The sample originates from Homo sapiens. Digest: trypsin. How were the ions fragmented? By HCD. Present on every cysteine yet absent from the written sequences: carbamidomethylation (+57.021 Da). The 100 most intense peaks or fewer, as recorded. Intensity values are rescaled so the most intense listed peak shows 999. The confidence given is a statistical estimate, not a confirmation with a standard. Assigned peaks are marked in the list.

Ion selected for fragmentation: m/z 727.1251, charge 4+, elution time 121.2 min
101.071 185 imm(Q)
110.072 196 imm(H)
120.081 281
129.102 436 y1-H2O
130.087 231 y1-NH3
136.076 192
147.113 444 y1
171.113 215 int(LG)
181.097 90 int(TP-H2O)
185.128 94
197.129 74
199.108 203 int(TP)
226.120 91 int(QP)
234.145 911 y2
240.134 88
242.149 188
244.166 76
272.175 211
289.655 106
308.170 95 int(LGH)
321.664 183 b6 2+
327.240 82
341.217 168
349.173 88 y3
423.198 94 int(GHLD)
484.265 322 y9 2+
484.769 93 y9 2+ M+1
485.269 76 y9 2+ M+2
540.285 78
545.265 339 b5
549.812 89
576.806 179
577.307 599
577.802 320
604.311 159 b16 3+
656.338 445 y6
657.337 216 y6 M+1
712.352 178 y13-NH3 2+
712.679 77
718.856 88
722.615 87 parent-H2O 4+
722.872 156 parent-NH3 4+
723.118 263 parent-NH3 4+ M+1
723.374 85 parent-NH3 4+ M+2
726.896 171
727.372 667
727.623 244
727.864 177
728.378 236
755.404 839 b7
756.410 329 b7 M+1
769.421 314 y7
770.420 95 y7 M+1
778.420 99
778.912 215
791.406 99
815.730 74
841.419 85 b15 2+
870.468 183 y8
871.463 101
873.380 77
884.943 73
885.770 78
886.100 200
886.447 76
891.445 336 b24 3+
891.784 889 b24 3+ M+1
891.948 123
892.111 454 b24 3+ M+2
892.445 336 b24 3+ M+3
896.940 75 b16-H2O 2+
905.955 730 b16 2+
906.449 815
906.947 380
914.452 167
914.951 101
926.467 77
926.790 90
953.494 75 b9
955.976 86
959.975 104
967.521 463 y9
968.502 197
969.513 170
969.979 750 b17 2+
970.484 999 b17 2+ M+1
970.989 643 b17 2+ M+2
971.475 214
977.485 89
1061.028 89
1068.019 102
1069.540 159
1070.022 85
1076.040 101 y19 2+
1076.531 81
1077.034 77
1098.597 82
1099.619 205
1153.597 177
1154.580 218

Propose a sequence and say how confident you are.
  (+42.01)-SSARTPLPTLNERDTEQPTLGHLDSK - very high, 99%

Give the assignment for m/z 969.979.
The peak at m/z 969.979 belongs to b17 2+, i.e. the first 17 residues (SSARTPLPTLNERDTEQ), charge 2+.

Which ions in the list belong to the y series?
y1, y2, y3, y6, y7, y8, y9 and y19.